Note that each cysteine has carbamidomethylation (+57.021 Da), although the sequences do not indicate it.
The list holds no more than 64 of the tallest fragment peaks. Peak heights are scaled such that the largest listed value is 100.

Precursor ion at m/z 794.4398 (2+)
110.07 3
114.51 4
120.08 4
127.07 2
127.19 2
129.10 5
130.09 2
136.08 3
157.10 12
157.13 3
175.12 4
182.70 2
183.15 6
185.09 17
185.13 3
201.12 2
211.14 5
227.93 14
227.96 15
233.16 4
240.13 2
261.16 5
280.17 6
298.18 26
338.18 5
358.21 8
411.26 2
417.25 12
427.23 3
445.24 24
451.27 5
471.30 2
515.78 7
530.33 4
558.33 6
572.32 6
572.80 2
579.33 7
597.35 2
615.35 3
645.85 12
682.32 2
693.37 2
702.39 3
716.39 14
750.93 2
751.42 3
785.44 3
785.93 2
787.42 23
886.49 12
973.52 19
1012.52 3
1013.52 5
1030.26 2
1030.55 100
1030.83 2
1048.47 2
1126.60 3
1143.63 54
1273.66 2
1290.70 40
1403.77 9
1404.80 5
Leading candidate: SPIFLGSVAHQIYR (99%)
Modified residues: none; Chemical formula: C74H114N20O19; Error: +5.1 ppm; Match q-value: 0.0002; Measured neutral mass: 1586.865 Da; Residues whose order the peaks leave open: none
Assigned peaks:
110.07 imm H
120.08 imm F
136.08 imm Y
157.10 a2
175.12 y1
183.15 internal-PI-CO
185.09 b2
211.14 internal-PI
233.16 internal-IF-CO
261.16 internal-IF
280.17 b3-H2O
298.18 b3
338.18 y2
358.21 internal-PIF
417.25 a4
427.23 b4-H2O
445.24 b4
451.27 y3
471.30 internal-PIFL
515.78 y9^2+
530.33 a5
558.33 b5
572.32 y10^2+
579.33 y4
597.35 b6-H2O
615.35 b6
645.85 y11^2+
702.39 b7
716.39 y5
750.93 y13^2+
785.44 precursor-H2O^2+
785.93 precursor-NH3^2+
787.42 y6
886.49 y7
973.52 y8
1012.52 y9-H2O
1013.52 y9-NH3
1030.55 y9
1126.60 y10-NH3
1143.63 y10
1273.66 y11-NH3
1290.70 y11
1403.77 y12

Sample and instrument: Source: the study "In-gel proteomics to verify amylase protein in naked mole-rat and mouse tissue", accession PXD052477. The study's record names Mus musculus and Heterocephalus glaber. Sample conditions: extract: in-gel tryptic digest. Peptides were generated by digestion with trypsin. The instrument in this experiment was Orbitrap Exploris 480; ions were fragmented by HCD.